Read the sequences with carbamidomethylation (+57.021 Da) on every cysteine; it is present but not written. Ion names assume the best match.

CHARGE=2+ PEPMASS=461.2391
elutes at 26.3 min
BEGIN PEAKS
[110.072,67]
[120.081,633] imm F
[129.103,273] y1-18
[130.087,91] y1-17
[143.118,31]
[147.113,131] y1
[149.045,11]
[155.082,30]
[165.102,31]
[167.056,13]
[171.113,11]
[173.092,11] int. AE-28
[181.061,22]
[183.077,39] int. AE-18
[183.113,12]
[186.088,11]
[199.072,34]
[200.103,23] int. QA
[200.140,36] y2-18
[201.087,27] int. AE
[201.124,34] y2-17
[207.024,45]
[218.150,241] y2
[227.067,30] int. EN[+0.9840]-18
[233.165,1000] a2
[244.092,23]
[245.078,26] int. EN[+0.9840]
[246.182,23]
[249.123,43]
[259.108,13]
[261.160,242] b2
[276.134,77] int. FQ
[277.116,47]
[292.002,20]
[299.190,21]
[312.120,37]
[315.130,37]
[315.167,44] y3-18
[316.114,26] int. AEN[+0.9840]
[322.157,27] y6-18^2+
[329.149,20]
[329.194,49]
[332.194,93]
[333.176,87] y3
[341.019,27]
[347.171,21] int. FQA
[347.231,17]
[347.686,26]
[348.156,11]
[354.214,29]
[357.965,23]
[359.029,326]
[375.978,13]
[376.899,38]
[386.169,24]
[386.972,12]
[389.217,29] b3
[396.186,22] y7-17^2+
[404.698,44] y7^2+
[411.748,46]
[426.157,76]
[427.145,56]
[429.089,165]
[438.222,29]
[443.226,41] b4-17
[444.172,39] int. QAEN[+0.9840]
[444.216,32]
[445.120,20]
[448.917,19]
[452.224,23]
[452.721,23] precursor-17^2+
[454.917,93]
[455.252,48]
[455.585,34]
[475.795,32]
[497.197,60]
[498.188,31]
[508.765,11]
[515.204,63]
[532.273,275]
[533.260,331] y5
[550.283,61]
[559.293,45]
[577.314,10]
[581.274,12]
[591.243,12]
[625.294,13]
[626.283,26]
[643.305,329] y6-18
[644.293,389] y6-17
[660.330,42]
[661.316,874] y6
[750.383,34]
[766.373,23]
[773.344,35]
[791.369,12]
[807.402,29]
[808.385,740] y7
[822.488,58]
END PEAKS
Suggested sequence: IFQAEN[+0.9840]AK
Confidence: medium, 70%
Competing matches: IFQ[+0.9840]AENAK (very low, 30%)
Same sequence; the site is what is uncertain.
Protein: Exocyst complex component 8 (EXOC8, Q8IYI6)

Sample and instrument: organism=Homo sapiens. For digestion, trypsin was used. Fragmented by HCD.